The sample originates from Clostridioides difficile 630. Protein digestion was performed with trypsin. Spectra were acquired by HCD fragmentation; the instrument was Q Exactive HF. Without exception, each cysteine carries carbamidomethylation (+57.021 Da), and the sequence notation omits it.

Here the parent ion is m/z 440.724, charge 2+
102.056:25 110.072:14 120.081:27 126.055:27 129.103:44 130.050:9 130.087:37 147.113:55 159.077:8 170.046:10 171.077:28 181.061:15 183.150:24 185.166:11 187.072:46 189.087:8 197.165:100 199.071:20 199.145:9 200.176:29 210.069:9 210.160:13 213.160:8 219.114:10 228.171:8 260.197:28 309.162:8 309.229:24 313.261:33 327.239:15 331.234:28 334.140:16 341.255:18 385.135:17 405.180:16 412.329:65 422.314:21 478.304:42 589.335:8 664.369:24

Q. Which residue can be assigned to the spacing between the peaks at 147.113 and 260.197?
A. Difference 113.084, in line with leucine or isoleucine (L/I) (residue mass 113.084).

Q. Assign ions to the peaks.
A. 147.11 is y1 +K; 260.20 is y2 +I; 331.23 is y3 +A; 478.30 is y4 +F; 664.37 is y6 +GE; 129.10 is y1-H2O; 130.09 is y1-NH3; 589.34 is y5-H2O; 199.07 is b2-H2O; 385.14 is b4-H2O; 102.06 is a1; 189.09 is a2; 334.14 is internal GEF; 405.18 is internal GEFA; 120.08 is imm F

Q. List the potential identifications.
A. ESGEFAIK
Match confidence: confident

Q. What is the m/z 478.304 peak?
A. Identity of m/z 478.304: y4 - the last 4 residues (FAIK), charge 1+.

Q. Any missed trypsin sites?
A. None.

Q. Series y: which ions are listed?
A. y1, y2, y3, y4 and y6.